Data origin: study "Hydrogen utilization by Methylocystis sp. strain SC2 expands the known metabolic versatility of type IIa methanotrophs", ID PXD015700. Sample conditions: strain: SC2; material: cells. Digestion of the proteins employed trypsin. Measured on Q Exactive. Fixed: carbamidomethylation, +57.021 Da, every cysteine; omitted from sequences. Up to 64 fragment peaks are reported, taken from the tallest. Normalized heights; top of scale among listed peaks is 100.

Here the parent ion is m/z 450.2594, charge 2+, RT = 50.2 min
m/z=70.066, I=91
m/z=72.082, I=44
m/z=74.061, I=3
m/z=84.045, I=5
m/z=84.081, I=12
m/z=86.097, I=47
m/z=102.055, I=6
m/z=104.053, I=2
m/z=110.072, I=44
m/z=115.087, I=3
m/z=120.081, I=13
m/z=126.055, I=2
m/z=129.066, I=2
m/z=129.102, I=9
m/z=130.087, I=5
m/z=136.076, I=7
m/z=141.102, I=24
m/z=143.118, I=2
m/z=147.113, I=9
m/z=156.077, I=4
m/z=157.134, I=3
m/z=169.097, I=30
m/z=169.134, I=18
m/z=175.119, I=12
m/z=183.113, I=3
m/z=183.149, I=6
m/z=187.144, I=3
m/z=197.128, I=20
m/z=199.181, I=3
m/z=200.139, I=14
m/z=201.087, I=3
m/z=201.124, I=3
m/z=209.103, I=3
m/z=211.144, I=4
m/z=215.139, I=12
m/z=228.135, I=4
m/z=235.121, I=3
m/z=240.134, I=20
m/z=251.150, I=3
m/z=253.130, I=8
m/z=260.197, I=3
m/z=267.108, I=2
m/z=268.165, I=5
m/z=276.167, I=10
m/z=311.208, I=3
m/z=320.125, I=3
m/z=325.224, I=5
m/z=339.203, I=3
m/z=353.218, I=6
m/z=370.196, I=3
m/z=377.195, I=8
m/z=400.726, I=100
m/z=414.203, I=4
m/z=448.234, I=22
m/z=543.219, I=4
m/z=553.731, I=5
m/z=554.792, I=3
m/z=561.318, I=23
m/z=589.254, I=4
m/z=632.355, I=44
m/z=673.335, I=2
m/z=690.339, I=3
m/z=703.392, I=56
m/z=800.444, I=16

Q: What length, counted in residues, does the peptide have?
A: 9 residues in total.

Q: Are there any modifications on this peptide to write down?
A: None to report.

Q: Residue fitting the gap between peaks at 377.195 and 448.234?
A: Peak-to-peak difference 71.039; matches alanine (A), residue mass 71.037.

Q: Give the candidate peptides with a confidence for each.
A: VPAALAAMR (confidence 99%)

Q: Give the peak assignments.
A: 175.119 -> y1, 377.195 -> y3, 448.234 -> y4, 561.318 -> y5, 632.355 -> y6, 703.392 -> y7, 800.444 -> y8, 400.726 -> y8^2, 197.128 -> b2, 268.165 -> b3, 339.203 -> b4, 169.134 -> a2, 311.208 -> a4, 141.102 -> PA-CO internal, 169.097 -> PA internal, 240.134 -> PAA internal, 353.218 -> PAAL internal, 70.066 -> imm(P), 72.082 -> imm(V), 86.097 -> imm(L/I), 104.053 -> imm(M)

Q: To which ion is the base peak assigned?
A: Ion y8^2 is the peak at m/z 400.726: the last 8 residues (PAALAAMR), charge 2+.

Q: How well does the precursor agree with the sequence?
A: theoretical_mz=450.2602; error=-1.8 ppm.